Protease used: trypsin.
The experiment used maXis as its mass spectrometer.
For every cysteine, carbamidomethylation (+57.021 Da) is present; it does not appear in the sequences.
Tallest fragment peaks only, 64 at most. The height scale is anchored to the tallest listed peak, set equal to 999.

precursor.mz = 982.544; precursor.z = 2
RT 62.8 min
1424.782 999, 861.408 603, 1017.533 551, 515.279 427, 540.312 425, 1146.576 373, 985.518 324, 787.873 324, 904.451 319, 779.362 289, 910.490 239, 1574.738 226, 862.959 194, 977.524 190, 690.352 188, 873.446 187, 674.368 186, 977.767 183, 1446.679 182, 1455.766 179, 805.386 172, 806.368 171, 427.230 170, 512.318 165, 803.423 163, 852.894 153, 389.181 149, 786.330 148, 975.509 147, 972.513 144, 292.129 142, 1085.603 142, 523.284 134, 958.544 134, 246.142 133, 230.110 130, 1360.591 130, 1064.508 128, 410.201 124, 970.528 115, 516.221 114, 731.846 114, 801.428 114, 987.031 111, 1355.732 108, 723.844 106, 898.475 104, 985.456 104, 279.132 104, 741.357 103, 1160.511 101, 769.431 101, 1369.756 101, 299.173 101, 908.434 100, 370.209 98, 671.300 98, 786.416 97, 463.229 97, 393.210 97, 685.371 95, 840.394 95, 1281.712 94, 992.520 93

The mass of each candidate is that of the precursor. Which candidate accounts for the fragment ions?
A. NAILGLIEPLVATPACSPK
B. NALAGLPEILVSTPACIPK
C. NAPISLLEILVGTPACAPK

B, which is NALAGLPEILVSTPACIPK. Matched fragment ions of the b and y series: 1 for A, 11 for B and 0 for C.

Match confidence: 99%
Assignments:
* 1424.782 = y13
* 540.312 = b6
* 873.446 = y8
* 427.230 = b5
* 512.318 = a6
* 972.513 = y9
* 1085.603 = y10
* 523.284 = b6-NH3
* 410.201 = b5-NH3
* 769.431 = y14++
* 299.173 = b3
* 370.209 = b4
* 786.416 = y7
* 685.371 = y6